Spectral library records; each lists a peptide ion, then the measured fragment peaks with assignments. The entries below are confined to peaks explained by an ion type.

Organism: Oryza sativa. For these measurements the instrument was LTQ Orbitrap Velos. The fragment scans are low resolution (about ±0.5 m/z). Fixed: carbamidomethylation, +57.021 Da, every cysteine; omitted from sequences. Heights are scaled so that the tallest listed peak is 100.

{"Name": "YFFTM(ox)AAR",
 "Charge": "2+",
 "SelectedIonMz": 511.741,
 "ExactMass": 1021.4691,
 "masses": [283.11,311.11,317.44,357.03,458.42,464.30,565.39,566.41,694.45,712.45,713.45],
 "heights": [47,30,10,10,14,13,23,6,13,100,37],
 "label": ["a2+ or y5++","b2+","y3+","y6++","b3+","y4+","y5+","y5+ isotope","y6-H2O+","y6+","y6+ isotope"]}
Probability: 0.98

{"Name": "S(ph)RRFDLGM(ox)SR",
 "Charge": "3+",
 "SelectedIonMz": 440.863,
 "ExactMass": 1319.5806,
 "masses": [262.09,290.37,314.12,324.02,338.59,347.66,371.89,480.15,530.37,627.26,628.43,694.26,855.40,856.52],
 "heights": [13,10,33,24,13,100,13,52,28,69,11,48,12,5],
 "label": ["y2+","y5++","b4++","b2+","y6-H2O++","y6++","b5++","b3+","b8++","b4+","b4+ isotope","y6+","b6+","b6+ isotope"]}
Probability: 0.85